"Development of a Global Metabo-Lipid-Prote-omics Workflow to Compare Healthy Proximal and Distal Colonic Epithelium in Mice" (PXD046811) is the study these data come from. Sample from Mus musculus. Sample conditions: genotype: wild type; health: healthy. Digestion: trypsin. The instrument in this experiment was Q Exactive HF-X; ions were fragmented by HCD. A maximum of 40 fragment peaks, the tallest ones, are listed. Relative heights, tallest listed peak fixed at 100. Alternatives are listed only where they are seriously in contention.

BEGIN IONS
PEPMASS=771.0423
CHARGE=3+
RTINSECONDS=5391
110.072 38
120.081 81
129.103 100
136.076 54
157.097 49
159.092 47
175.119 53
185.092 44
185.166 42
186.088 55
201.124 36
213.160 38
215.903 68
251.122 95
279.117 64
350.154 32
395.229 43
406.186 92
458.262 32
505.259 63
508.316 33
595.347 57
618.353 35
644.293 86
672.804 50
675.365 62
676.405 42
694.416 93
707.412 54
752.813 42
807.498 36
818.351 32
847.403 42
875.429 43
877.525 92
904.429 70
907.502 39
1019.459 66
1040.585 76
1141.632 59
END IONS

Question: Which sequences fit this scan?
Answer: SPPTVLVIC(cam)GPGNN(deam)GGDGLVC(cam)AR [very strong]

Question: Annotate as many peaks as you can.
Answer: 157.097 is a2 | 175.119 is y1 | 185.092 is b2 | 185.166 is internal VL-28 | 201.124 is internal TV | 213.160 is internal VL | 395.229 is internal PPTV | 406.186 is y3 | 505.259 is y4 | 508.316 is internal PPTVL | 595.347 is b6 | 644.293 is y13^2 | 672.804 is y14^2 | 675.365 is y6 | 676.405 is b7-18 | 694.416 is b7 | 752.813 is y15^2 | 807.498 is b8 | 847.403 is y8 | 904.429 is y9 | 1019.459 is y10

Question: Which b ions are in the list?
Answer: b2, b6, b7 and b8.